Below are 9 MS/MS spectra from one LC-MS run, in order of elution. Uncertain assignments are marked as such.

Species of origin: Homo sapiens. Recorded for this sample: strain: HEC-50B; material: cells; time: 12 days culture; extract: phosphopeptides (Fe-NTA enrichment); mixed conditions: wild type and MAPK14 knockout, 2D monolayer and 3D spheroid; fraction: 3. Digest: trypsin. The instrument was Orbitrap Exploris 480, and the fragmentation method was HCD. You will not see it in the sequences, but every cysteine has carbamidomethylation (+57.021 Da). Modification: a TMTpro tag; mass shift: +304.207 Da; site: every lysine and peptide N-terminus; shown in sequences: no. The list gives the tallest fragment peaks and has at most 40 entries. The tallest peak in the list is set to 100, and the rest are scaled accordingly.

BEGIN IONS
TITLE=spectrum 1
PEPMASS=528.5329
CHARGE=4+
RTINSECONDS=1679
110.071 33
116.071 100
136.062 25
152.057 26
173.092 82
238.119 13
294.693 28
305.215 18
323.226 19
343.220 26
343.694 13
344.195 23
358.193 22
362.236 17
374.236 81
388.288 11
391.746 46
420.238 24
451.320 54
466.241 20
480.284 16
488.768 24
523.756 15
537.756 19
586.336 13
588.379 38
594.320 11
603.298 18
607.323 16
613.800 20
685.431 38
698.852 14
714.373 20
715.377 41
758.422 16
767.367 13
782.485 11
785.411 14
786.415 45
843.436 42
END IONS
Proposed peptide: S[Phospho]PRPDHPGTPPHK
Match confidence: near certain, 99%
Error: +2.6 ppm; Cleavages seen: 5 of 12; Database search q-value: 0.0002; From protein: Wee1-like protein kinase (WEE1, P30291)
Annotated peaks:
451.320 → y1
391.746 → y4++
685.431 → y3
588.379 → y2
110.071 → imm. H
294.693 → y2++
343.220 → y3++
420.238 → b5-H3PO4++
488.768 → b6-H3PO4++
466.241 → int PRPD
537.756 → b6++
305.215 → tag ion
603.298 → int PRPDH
782.485 → y4

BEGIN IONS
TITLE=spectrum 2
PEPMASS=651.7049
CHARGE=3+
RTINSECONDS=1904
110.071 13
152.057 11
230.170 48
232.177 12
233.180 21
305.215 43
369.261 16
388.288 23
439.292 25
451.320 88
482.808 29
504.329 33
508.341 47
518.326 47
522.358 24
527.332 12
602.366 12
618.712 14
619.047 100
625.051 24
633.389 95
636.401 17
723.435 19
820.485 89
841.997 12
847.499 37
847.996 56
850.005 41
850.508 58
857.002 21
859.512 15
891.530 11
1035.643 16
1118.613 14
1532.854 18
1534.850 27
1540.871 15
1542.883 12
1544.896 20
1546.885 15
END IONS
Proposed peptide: KAS[Phospho]SAPSQGK
Match confidence: very likely, 90%
Alternative assignments: KASS[Phospho]APSQGK (long shot, 5%)
Error: +0.8 ppm; Cleavages seen: 7 of 9; From protein: [F-actin]-monooxygenase MICAL3 (MICAL3, Q7RTP6)
Annotated peaks (best match):
619.047 → precursor-H3PO4+++
820.485 → y5
451.320 → y1
518.326 → b5-H3PO4++
508.341 → y2
305.215 → tag ion
482.808 → b4-H3PO4++
439.292 → b3-H3PO4++
723.435 → y4
636.401 → y3
369.261 → b1++
1035.643 → b5-H3PO4
1118.613 → y9-H3PO4
891.530 → y6

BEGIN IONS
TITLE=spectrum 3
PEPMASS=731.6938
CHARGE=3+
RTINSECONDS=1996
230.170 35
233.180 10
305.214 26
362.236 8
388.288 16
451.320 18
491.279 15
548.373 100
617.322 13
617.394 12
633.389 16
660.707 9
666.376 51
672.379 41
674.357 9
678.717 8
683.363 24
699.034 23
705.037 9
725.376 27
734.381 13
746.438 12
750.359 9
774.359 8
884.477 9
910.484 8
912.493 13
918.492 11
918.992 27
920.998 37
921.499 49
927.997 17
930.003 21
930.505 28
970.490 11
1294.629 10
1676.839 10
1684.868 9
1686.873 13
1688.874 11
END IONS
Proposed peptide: GEGS[Phospho]DSKES[Phospho]PK
Match confidence: likely, 65%
Alternative assignments: GEGSDS[Phospho]KES[Phospho]PK (long shot, 30%)
From protein: La-related protein 1 (LARP1, Q6PKG0)
Annotated peaks (best match):
548.373 → y2
305.214 → tag ion
699.034 → precursor-H3PO4+++
451.320 → y1
633.389 → y6-H3PO4++
491.279 → b2
617.322 → b4-H3PO4
617.394 → y3-H3PO4
746.438 → y4-H3PO4
774.359 → b9-H3PO4++
362.236 → b1

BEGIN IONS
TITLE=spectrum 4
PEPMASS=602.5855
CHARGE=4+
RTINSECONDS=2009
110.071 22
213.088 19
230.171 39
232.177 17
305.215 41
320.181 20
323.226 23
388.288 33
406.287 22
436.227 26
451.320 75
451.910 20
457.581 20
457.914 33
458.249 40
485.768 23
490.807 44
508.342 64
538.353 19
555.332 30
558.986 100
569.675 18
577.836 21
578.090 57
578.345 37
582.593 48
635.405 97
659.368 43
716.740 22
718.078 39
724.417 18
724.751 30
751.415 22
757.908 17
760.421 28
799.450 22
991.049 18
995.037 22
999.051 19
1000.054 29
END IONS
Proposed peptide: NKEPGVERSS[Phospho]PSK
Match confidence: likely, 70%
Alternative assignments: NKEPGVERS[Phospho]SPSK (long shot, 15%)
From protein: Breast cancer type 1 susceptibility protein (BRCA1, P38398)
Annotated peaks (best match):
635.405 → y3
451.320 → y1
578.090 → precursor-H3PO4++++
490.807 → b3++
305.215 → tag ion
578.345 → precursor-H3PO4++++ M+1
995.037 → y12++
538.353 → y2

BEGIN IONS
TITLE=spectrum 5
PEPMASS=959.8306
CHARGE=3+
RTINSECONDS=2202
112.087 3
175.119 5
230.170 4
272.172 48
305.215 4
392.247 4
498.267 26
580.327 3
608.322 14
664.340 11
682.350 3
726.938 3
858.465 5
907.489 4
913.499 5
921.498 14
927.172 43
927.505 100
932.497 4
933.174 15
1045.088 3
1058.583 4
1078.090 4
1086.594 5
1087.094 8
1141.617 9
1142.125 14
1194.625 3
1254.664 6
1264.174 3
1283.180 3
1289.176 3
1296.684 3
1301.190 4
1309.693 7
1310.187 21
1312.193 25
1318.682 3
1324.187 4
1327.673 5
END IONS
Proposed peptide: SSEPVQHEESIRKPS[Phospho]PEPR
Match confidence: very likely, 95%
Error: +0.7 ppm; Cleavages seen: 8 of 18; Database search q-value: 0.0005; From protein: Tight junction protein 2 (TJP2, Q9UDY2)
Annotated peaks:
927.505 → precursor-H3PO4+++ M+1
272.172 → y2
927.172 → precursor-H3PO4+++
498.267 → y4
1142.125 → b15-H3PO4++ M+1
608.322 → b3
664.340 → y6-H3PO4
1141.617 → b15-H3PO4++
1087.094 → y16-H3PO4++ M+1
1254.664 → b17-H3PO4++
175.119 → y1
1086.594 → y16-H3PO4++
392.247 → b1
932.497 → b6
305.215 → tag ion
1058.583 → b13++
1194.625 → y7
726.938 → y10-H3PO4++
112.087 → imm. R-NH3
580.327 → a3

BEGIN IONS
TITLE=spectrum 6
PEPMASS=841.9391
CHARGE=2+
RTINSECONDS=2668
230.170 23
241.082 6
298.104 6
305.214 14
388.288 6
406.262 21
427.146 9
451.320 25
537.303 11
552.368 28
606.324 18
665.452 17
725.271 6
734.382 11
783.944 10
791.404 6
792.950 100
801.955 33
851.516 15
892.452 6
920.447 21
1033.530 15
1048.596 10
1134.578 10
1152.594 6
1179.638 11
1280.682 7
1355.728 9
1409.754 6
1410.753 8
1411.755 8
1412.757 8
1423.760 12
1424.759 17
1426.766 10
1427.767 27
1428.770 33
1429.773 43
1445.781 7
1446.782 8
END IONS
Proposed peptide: TMS[Phospho]QGEITK
Match confidence: near certain, 99%
Error: +1.7 ppm; Cleavages seen: 6 of 8; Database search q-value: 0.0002; From protein: Unconventional myosin-IXa (MYO9A, B2RTY4)
Annotated peaks:
792.950 → precursor-H3PO4++
552.368 → y2
451.320 → y1
920.447 → b6-H3PO4
406.262 → b1
606.324 → b3-H3PO4
665.452 → y3
851.516 → y5
1033.530 → b7-H3PO4
305.214 → tag ion
537.303 → b2
734.382 → b4-H3PO4
1179.638 → y8-H3PO4
1134.578 → b8-H3PO4
1048.596 → y7-H3PO4
791.404 → b5-H3PO4

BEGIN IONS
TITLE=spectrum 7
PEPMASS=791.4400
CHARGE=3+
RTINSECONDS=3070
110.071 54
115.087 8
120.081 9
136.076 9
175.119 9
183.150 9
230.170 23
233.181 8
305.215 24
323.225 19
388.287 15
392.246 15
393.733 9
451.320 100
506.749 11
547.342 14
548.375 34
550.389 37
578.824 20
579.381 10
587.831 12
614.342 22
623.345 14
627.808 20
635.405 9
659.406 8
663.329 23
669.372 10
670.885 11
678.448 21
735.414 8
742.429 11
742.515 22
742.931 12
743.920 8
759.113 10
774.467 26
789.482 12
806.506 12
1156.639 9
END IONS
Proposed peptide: RQS[Phospho]QQLEALQQQVK
Match confidence: near certain, 99%
Error: +4.7 ppm; Cleavages seen: 7 of 13; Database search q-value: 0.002; From protein: Ankycorbin (RAI14, Q9P0K7)
Annotated peaks:
451.320 → y1
550.389 → y2
305.215 → tag ion
663.329 → b8++
614.342 → b8-H3PO4++
678.448 → y3
627.808 → b7++
578.824 → b7-H3PO4++
789.482 → y4-NH3
806.506 → y4
670.885 → b9-H3PO4++
506.749 → b5++
1156.639 → b7-H3PO4
393.733 → b4-H3PO4++

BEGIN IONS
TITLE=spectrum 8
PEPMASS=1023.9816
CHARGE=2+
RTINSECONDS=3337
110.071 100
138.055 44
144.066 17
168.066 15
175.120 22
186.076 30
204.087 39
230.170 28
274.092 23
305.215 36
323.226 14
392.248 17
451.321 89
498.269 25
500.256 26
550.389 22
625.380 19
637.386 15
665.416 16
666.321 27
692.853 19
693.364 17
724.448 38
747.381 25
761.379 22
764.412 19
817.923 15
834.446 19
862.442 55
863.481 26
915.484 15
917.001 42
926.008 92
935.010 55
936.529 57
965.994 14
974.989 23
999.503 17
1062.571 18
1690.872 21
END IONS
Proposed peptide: SS[Phospho]SQLGS[Phospho]PDVSHLIR
Match confidence: toss-up, 45%
Alternative assignments: SSS[Phospho]QLGS[Phospho]PDVSHLIR (toss-up, 40%)
From protein: Protein TANC2 (TANC2, Q9HCD6)
Annotated peaks (best match):
110.071 → imm. H
936.529 → y8
724.448 → y6
305.215 → tag ion
974.989 → precursor-H3PO4++
175.120 → y1
625.380 → y5
1062.571 → y10-H3PO4
392.248 → b1

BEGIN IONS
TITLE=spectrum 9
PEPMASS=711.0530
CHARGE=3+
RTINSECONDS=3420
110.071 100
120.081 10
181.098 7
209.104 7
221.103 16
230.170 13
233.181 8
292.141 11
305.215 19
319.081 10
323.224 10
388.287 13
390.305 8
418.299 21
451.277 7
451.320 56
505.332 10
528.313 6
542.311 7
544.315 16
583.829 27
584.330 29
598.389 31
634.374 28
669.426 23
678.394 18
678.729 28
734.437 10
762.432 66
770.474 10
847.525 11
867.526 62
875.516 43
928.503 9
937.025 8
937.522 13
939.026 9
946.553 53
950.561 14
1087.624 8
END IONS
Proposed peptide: LSEQLAHT[Phospho]PTAFK
Match confidence: near certain, 99%
Error: +0.0 ppm; Cleavages seen: 12 of 12; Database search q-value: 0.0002; From protein: Phosphatidylinositol 4-kinase beta (PI4KB, Q9UBF8)
Annotated peaks:
110.071 → imm. H
762.432 → b4
867.526 → y5
451.320 → y1
946.553 → b6
875.516 → b5
598.389 → y2
584.330 → b8-H3PO4++ M+1
678.729 → precursor-H3PO4+++ M+1
634.374 → b3
583.829 → b8-H3PO4++
669.426 → y3
418.299 → b1
305.215 → tag ion
678.394 → precursor-H3PO4+++
544.315 → y7-H3PO4++
950.561 → y6-H3PO4
847.525 → a5
770.474 → y4
505.332 → b2
120.081 → imm. F
734.437 → a4
319.081 → int HT[Phospho]
390.305 → a1
1087.624 → y7-H3PO4
542.311 → b7++
209.104 → int AH